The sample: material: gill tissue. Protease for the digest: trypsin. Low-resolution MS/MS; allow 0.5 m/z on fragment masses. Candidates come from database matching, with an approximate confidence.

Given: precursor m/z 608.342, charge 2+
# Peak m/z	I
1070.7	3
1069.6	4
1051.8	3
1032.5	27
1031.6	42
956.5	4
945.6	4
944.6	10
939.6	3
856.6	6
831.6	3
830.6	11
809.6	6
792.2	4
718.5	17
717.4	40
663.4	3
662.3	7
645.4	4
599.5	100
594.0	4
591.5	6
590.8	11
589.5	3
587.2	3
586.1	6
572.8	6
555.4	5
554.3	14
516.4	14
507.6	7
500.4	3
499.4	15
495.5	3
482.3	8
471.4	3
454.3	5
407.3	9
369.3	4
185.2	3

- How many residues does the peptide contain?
  10 amino acid residues.

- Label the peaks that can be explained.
  * 407.3 = y(3)
* 554.3 = y(4)
* 717.4 = y(5)
* 830.6 = y(6)
* 944.6 = y(7)
* 1031.6 = y(8)
* 516.4 = y(8)(2+)
* 572.8 = y(9)(2+)
* 185.2 = b(2)
* 499.4 = b(5)
* 662.3 = b(6)
* 809.6 = b(7)
* 956.5 = b(8)
* 1069.6 = b(9)
* 369.3 = b(4)-NH3
* 482.3 = b(5)-NH3
* 645.4 = b(6)-NH3
* 939.6 = b(8)-NH3
* 1051.8 = b(9)-H2O
* 471.4 = a(5)
* 599.5 = parent-H2O(2+)
* 500.4 = b(5) M+1
* 555.4 = y(4) M+1
* 663.4 = b(6) M+1
* 718.5 = y(5) M+1
* 831.6 = y(6) M+1
* 945.6 = y(7) M+1
* 1032.5 = y(8) M+1
* 1070.7 = b(9) M+1

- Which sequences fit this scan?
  {"ALSNLYFFLK": "almost certain, 99%"}

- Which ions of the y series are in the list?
  y3, y4, y5, y6, y7, y8 and y9.

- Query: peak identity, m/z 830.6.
  The signal at m/z 830.6 is annotated y(6): the last 6 residues (LYFFLK), charge 1+.

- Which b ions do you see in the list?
  b2, b5, b6, b7, b8 and b9.